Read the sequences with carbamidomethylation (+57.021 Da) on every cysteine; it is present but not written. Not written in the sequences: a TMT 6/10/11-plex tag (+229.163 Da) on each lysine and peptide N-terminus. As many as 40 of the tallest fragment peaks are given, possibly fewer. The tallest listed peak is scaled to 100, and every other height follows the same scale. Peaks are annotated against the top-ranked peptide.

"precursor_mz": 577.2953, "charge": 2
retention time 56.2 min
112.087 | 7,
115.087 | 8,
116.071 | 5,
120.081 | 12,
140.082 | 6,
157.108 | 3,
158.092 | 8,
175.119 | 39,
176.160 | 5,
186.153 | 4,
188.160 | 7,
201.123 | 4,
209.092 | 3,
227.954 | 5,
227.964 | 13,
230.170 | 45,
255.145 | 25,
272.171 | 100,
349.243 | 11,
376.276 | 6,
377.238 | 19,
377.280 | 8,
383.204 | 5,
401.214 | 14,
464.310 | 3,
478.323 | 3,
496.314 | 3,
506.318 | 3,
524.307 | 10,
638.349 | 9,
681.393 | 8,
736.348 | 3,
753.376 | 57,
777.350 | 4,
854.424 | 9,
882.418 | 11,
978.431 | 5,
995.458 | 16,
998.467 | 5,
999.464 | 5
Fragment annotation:
imm(R-NH3)	112.087
imm(F)	120.081
y(1)-H2O	157.108
y(1)-NH3	158.092
y(1)	175.119
intact tag	230.170
y(2)-NH3	255.145
y(2)	272.171
a(1)	349.243
b(1)	377.238
y(3)-H2O	383.204
y(3)	401.214
a(2)	496.314
b(2)	524.307
b(3)	638.349
b(4)-NH3	736.348
b(4)	753.376
y(6)	777.350
a(5)	854.424
b(5)	882.418
Potential peptides:
1. FFNDEPR	0.99
Elemental formula: C50[13C]4H77N12[15N]O15; Calculated mass: 1152.5767 Da; Precursor mass error: -0.5 ppm; Intensity explained: 76%; Cleavages seen: 6 of 6; Measured neutral mass: 1152.576 Da; Order taken from the database: none

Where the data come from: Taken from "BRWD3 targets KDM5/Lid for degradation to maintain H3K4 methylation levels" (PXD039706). organism=Drosophila melanogaster. The sample: material: embryos; time: 18-24 h after egg laying; extract: anti-HA immunoprecipitation; mixed conditions: BRWD3-HA IP and Oregon-R control IP, 3 replicates each. The digesting enzyme was trypsin. MS2 spectra: HCD, acquired on Orbitrap Fusion.